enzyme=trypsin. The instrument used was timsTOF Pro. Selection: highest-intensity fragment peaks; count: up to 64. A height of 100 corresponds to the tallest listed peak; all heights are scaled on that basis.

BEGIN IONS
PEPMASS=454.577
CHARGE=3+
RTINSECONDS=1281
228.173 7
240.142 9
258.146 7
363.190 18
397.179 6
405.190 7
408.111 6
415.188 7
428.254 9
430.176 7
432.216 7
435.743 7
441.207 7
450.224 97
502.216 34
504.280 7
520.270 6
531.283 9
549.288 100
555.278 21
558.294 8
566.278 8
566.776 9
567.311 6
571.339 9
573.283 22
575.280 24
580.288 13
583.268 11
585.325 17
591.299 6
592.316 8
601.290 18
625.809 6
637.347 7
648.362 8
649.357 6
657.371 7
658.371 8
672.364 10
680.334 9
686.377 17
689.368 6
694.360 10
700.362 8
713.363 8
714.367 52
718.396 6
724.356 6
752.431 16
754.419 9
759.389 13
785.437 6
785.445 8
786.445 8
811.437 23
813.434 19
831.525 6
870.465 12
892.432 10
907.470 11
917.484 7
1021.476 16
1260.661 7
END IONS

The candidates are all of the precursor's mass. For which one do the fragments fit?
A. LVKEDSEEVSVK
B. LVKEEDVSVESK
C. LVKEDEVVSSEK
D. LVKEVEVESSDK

C, sequence LVKEDEVVSSEK. The b and y ions that match come to 5 for A, 8 for B, 10 for C and 4 for D.

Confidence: 99%
Labelled peaks:
y3 +SEK	363.190
y4 +S	450.224
y5 +V	549.288
y6 +V	648.362
y8 +DE	892.432
y9 +E	1021.476
y10++ +K	575.280
b5	585.325
b6 +E	714.367
b7 +V	813.434
y2-H2O	258.146
y4-H2O	432.216
y5-H2O	531.283
y7-H2O	759.389
y10-H2O++	566.278
y10-NH3++	566.776
b5-H2O	567.311
a6	686.377
a7	785.445
int(VK)	228.173
int(KEDE)	502.216
a7 13C	786.445